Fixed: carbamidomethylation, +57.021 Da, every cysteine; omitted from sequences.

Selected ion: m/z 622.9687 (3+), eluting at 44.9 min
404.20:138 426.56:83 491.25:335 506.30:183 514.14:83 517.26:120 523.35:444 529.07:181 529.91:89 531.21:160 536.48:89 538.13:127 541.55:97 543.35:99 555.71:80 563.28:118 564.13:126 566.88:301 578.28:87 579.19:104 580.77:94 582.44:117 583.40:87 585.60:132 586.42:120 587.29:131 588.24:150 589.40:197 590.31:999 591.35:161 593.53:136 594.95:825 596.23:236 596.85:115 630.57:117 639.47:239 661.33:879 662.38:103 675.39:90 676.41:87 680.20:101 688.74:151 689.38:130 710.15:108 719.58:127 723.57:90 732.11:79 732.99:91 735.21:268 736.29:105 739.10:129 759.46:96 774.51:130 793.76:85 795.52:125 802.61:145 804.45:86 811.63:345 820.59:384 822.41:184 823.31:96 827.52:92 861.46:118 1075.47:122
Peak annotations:
y4: 404.20
y5: 491.25
y6: 590.31
y7: 661.33
y8: 774.51
y9: 861.46
y11++: 523.35
y12++: 566.88
y16++: 820.59
b4: 506.30
b7: 822.41
b12++: 639.47
b13++: 688.74
b14++: 732.11
b10-H2O: 1075.47
b11-H2O++: 594.95
y6 13C: 591.35
y7 13C: 662.38
b7 13C: 823.31
Call: NIM(ox)MTQSPSSLAVSAGEK
P(correct): 0.50
Alternative assignments: NIMM(ox)TQSPSSLAVSAGEK, 0.50
Protein: Immunoglobulin kappa chain variable 8-27 (Igkv8-27, A0A0G2JF28); Position in protein: 21-38

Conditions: The study covers Mus musculus and Rattus norvegicus. Sample details: material: brain membrane fraction; genotype: HA-CBLN1 knock-in; treatment: affinity purification with anti-HA-CBLN1; method: Orbitrap Elite, CID top10. Protease used: trypsin. The fragment scans are low resolution (about ±0.5 m/z).